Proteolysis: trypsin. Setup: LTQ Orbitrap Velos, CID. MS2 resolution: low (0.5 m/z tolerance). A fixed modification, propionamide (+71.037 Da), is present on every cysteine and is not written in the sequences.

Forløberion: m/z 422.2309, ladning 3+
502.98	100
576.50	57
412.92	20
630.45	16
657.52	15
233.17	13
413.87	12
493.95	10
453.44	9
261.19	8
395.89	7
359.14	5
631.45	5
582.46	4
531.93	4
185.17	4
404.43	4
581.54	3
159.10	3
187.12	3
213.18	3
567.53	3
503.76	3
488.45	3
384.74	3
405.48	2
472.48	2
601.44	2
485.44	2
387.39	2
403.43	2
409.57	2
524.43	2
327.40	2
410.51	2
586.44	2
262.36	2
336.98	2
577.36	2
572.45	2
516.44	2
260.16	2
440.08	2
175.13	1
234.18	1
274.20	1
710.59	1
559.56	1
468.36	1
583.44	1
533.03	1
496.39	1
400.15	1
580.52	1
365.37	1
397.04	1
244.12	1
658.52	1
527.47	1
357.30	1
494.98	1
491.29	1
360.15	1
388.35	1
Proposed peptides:
  IFVDHEHLVR: high
Elemental formula: C58H89N17O15
Calculated monoisotopic mass: 1263.6724 Da
Error: -1.2 ppm
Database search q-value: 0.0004
Observed mass: 1263.671 Da
Ion assignments:
233.17	a2+
261.19	b2+
395.89	y6++
453.44	y7++
493.95	y8-H2O++
502.98	y8++
576.50	y9++